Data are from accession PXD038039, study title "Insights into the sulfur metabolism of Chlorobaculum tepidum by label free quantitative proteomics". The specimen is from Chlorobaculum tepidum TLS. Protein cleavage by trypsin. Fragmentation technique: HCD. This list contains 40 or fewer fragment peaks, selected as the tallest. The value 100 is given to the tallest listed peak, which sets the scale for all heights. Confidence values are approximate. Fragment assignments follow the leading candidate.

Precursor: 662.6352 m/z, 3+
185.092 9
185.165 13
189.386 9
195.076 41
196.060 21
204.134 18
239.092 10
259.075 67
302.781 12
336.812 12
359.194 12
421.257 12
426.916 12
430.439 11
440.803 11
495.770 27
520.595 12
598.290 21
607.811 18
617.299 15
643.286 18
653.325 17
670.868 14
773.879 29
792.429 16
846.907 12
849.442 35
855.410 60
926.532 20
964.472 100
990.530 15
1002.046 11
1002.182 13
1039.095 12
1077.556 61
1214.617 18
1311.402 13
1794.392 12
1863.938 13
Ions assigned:
| m/z | ion |
|---|---|
| 259.075 | b2-H2O |
| 421.257 | y3 |
| 607.811 | y10^2 |
| 773.879 | y14^2 |
| 849.442 | y7 |
| 855.410 | y15^2 |
| 964.472 | y8 |
| 1077.556 | y9 |
| 1214.617 | y10 |
Possible sequences:
1. EM[+15.9949]YGSSTHLDADELFVR | 90%
Modifications: oxidation on M2 | Calculated monoisotopic mass: 1984.8837 Da | Precursor mass error: +0.1 ppm | Backbone bonds with an ion: 7 of 16 | Protein: Ferric uptake regulation protein (CT1455, Q8KCG6) | Protein's organism: Chlorobaculum tepidum | Neutral mass: 1984.884 Da | Residues whose order the peaks leave open: E1-M2, G4-T7, A11-L14, F15-R17